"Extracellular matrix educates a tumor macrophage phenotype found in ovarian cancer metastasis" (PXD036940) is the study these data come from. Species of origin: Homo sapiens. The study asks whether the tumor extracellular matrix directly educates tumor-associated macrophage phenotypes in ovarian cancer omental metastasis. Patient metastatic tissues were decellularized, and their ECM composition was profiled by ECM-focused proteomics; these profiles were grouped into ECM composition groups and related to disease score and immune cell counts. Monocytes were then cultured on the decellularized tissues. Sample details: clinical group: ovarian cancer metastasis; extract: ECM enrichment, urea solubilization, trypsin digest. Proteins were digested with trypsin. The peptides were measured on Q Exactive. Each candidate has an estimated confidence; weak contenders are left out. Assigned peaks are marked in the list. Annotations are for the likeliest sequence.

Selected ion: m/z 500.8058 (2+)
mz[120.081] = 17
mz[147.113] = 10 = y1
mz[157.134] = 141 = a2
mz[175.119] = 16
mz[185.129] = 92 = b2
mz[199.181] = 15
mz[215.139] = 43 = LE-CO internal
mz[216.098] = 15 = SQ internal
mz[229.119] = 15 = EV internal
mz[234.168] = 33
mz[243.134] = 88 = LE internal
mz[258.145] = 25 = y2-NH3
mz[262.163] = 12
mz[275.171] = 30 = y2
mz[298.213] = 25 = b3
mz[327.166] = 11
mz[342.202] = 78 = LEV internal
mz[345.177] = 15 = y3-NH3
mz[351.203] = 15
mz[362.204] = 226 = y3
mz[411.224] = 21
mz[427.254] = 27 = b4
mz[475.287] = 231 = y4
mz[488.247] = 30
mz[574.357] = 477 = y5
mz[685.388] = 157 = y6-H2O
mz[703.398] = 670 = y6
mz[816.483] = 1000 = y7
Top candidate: ALLEVLSQK - 99%
PTMs: none
Calculated monoisotopic mass: 999.5964 Da
Precursor mass error: +0.6 ppm
Bond coverage: 7 of 8
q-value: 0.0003
Residues whose order the peaks leave open: A1-L2